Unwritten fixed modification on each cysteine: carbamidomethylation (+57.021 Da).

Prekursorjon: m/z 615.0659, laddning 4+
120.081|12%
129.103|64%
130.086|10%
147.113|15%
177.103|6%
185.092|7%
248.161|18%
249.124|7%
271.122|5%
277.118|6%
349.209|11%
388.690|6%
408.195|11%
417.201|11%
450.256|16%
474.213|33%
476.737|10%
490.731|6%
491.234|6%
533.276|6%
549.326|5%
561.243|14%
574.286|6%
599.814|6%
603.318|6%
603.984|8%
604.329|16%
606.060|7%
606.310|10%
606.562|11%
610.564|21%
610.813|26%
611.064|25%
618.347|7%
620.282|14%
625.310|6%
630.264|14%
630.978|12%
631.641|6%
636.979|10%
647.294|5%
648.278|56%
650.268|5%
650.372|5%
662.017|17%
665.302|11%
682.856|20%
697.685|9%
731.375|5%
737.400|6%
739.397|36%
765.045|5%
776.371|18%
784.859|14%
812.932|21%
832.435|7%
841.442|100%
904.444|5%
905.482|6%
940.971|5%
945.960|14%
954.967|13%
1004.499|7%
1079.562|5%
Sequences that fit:
1) MRADSSKGFLERPSSASTVTTTK (secure)
Molecular formula: C102H173N31O37S
Precursor error: +0.6 ppm
Bonds covered: 15 of 22
Protein's organism: Homo sapiens
Matched peaks: 120.081: Imm-F, 129.103: y1-18, 130.086: y1-17, 147.113: y1, 185.092: internal PS, 248.161: y2, 271.122: b2-17, 349.209: y3, 388.690: b7^2+, 417.201: b8^2+, 450.256: y4, 474.213: b4, 490.731: b9^2+, 491.234: b9^2+ isotope, 549.326: y5, 561.243: b5, 574.286: b16^3+, 610.564: parent-18^4+, 610.813: parent-17^4+, 611.064: parent-17^4+ isotope, 620.282: a6, 630.264: b6-18, 636.979: b18^3+, 648.278: b6, 650.372: y6, 662.017: y19^3+, 682.856: y13^2+, 737.400: y7, 739.397: y14^2+, 776.371: b7, 812.932: y15^2+, 832.435: y16-18^2+, 841.442: y16^2+, 904.444: b17^2+, 905.482: y17^2+, 945.960: b18-18^2+, 954.967: b18^2+, 1004.499: b19^2+, 1079.562: y11

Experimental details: Sample organism: Homo sapiens. Spectra were acquired by HCD fragmentation.